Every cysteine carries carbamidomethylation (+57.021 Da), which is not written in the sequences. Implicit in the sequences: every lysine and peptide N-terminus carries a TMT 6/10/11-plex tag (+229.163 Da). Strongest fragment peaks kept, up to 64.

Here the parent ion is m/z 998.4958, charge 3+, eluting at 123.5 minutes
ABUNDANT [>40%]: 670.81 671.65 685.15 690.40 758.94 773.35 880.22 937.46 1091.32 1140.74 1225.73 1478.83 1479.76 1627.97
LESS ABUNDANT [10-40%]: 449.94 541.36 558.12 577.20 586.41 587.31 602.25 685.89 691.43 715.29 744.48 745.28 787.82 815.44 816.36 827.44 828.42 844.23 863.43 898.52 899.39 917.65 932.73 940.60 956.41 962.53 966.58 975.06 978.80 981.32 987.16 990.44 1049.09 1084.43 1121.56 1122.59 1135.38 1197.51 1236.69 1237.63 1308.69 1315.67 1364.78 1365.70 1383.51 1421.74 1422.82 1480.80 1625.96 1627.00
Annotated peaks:
| m/z | ion |
|---|---|
| 602.25 | y5 |
| 715.29 | y6 |
| 1121.56 | y9 |
| 1421.74 | y13 |
| 1084.43 | y21++ |
| 577.20 | b3 |
| 690.40 | b4 |
| 827.44 | b5 |
| 898.52 | b6 |
| 449.94 | b6++ |
| 685.15 | b11++ |
| 815.44 | b14++ |
| 844.23 | b15++ |
| 956.41 | y8-H2O |
| 1308.69 | b23-H2O++ |
| 937.46 | b17++ or b7-H2O |
| 691.43 | b4 iso1 |
| 1122.59 | y9 iso1 |
ID: ALYIHAGCGPVFGGGADFCVLNQANR
How sure: near certain
Formula: C129[13C]4H202N37[15N]O37S2
Monoisotopic mass: 2992.4639 Da
Precursor mass error: +0.6 ppm
Measured neutral mass: 2992.466 Da

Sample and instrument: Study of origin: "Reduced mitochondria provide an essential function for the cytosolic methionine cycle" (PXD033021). This sample is of Paratrimastix pyriformis origin. The peptides result from digestion with trypsin. Peptides were fragmented with CID and the spectra were recorded on Orbitrap Fusion. The fragment scans are low resolution (about ±0.5 m/z).